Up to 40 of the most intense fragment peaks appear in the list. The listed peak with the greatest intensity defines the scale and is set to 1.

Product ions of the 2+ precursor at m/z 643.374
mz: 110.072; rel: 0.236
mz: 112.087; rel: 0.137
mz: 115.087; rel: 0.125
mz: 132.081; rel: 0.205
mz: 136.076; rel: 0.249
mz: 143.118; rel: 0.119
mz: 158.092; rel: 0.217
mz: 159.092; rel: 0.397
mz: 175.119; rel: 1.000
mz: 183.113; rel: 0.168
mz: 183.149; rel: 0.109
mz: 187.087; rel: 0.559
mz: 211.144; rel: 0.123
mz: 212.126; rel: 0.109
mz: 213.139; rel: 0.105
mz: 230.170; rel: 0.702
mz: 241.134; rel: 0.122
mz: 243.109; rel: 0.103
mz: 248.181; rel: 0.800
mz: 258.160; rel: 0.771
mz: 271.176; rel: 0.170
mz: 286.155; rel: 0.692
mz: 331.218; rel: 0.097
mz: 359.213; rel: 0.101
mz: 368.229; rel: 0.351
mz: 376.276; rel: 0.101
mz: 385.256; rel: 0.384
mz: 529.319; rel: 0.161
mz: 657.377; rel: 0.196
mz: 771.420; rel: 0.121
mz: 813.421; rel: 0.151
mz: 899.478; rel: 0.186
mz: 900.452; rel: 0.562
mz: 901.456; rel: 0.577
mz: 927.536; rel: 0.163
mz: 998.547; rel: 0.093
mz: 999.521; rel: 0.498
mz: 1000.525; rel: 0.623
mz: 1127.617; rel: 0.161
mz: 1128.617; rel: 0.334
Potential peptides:
1) [TMT6plex]-EGLQNQVIR (prob. 99%)
Modifications: a TMT 6/10/11-plex tag on the N-terminus
Formula: C52[13C]4H97N16[15N]O17
Calculated monoisotopic mass: 1284.7353 Da
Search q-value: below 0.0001
From protein: Methyl-accepting chemotaxis sensory transducer (Synpcc7942_1015, Q31PH4)
Protein positions: 503-511
Species: Synechococcus elongatus
Order not fixed by the main ion series: G2-L3
Fragment annotation:
mz: 110.072; rel: 0.236; label: ?
mz: 112.087; rel: 0.137; label: imm(R-17)
mz: 115.087; rel: 0.125; label: ?
mz: 132.081; rel: 0.205; label: ?
mz: 136.076; rel: 0.249; label: ?
mz: 143.118; rel: 0.119; label: ?
mz: 158.092; rel: 0.217; label: y1-17
mz: 159.092; rel: 0.397; label: ?
mz: 175.119; rel: 1.000; label: y1
mz: 183.113; rel: 0.168; label: ?
mz: 183.149; rel: 0.109; label: ?
mz: 187.087; rel: 0.559; label: ?
mz: 211.144; rel: 0.123; label: ?
mz: 212.126; rel: 0.109; label: ?
mz: 213.139; rel: 0.105; label: ?
mz: 230.170; rel: 0.702; label: tag ion
mz: 241.134; rel: 0.122; label: ?
mz: 243.109; rel: 0.103; label: ?
mz: 248.181; rel: 0.800; label: ?
mz: 258.160; rel: 0.771; label: ?
mz: 271.176; rel: 0.170; label: y2-17
mz: 286.155; rel: 0.692; label: ?
mz: 331.218; rel: 0.097; label: a1
mz: 359.213; rel: 0.101; label: b1
mz: 368.229; rel: 0.351; label: ?
mz: 376.276; rel: 0.101; label: ?
mz: 385.256; rel: 0.384; label: ?
mz: 529.319; rel: 0.161; label: b3
mz: 657.377; rel: 0.196; label: b4
mz: 771.420; rel: 0.121; label: b5
mz: 813.421; rel: 0.151; label: ?
mz: 899.478; rel: 0.186; label: b6
mz: 900.452; rel: 0.562; label: ?
mz: 901.456; rel: 0.577; label: ?
mz: 927.536; rel: 0.163; label: y8
mz: 998.547; rel: 0.093; label: b7
mz: 999.521; rel: 0.498; label: ?
mz: 1000.525; rel: 0.623; label: ?
mz: 1127.617; rel: 0.161; label: ?
mz: 1128.617; rel: 0.334; label: ?

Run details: Derived from Synechococcus elongatus PCC 7942 = FACHB-805. The protease here was trypsin. Mass spectrometer: Q Exactive HF.